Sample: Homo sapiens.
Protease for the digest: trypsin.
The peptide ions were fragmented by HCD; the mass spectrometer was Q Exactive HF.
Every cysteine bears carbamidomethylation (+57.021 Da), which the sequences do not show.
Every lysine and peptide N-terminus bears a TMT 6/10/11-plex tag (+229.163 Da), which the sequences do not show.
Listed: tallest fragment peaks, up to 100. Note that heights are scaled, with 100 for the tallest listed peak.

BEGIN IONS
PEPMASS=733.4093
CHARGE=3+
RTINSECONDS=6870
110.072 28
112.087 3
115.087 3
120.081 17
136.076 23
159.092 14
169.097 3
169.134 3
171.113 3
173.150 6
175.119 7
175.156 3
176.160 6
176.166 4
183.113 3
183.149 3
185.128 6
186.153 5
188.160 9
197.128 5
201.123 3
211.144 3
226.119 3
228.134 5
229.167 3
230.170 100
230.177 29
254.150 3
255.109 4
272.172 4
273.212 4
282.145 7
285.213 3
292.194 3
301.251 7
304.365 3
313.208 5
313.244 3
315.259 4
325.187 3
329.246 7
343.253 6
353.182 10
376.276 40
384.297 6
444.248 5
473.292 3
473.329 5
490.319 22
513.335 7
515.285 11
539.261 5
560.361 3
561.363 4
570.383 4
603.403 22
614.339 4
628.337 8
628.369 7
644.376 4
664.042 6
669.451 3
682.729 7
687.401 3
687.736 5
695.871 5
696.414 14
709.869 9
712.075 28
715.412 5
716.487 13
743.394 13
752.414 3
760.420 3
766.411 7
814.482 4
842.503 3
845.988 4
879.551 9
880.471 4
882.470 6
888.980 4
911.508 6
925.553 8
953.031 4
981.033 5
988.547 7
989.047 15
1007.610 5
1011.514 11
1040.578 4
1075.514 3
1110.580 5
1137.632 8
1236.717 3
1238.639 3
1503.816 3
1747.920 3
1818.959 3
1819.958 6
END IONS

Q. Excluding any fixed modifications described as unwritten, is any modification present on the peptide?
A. Yes, the peptide has oxidation on M1.

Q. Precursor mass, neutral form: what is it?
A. 2197.206 Da; that is (m/z − 1.00728) times 3.

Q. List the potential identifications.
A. M[+15.9949]MALDREVQYLLNK
Reliability: 90%
Lower-ranked matches: MM[+15.9949]ALDREVQYLLNK - 10%

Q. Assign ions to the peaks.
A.
230.17 cleaved tag
376.28 y(1)
712.08 prec-CH4SO(3+)
136.08 Imm-Y
490.32 y(2)
603.40 y(3)
696.41 y(9)(2+)
716.49 y(4)
743.39 b(5)-CH4SO
515.29 b(3)-CH4SO
879.55 y(5)
628.37 b(4)-CH4SO
911.51 y(13)(2+)
444.25 b(2)-CH4SO
1007.61 y(6)
845.99 y(12)(2+)
473.29 y(2)-NH3
1075.51 b(7)-NH3
112.09 Imm-R-NH3

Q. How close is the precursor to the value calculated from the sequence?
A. +2.5 ppm, based on a calculated m/z of 733.4074.

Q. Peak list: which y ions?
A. y1, y2, y3, y4, y5, y6, y9, y12 and y13.